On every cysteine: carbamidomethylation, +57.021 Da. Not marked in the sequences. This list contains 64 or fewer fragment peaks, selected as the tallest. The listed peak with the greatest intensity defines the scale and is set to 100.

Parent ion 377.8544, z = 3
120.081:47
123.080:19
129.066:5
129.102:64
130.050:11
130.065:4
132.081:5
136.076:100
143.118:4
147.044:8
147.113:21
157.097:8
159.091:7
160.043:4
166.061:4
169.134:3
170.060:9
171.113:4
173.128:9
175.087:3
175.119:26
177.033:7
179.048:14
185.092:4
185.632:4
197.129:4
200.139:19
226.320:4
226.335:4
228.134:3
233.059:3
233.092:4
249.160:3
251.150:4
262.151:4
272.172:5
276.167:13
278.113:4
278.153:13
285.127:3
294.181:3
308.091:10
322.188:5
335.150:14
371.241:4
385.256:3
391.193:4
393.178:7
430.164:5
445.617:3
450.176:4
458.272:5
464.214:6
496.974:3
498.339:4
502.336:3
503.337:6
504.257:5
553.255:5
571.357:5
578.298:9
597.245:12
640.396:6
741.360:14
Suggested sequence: YNLYGKDMK
Probability: 0.99
Mods: none | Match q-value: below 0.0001 | Observed mass: 1130.541 Da
Matched peaks: y1-H2O+ = 129.102, immonium Y = 136.076, y1+ = 147.113, b2+ = 278.113, y2+ = 278.153, b3+ = 391.193, y3+ = 393.178, int YGKD = 464.214, y5+ = 578.298, y6+ = 741.360

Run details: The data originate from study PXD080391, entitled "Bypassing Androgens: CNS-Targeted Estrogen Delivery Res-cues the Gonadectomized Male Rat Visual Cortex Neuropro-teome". The material is from Rattus norvegicus. Visual cortex homogenized in 8 M urea, reduced, alkylated, trypsin digested, C18 cleanup; nanoLC on PepMap Neo C18 with Orbitrap Exploris 480, positive mode, DDA (90 min gradient) and DIA (60 min, variable 8 m/z windows). Experimental condition: strain: Brown Norway; material: visual cortex; treatment: orchiectomy. Digestion of the proteins employed trypsin. The instrument was Orbitrap Exploris 480.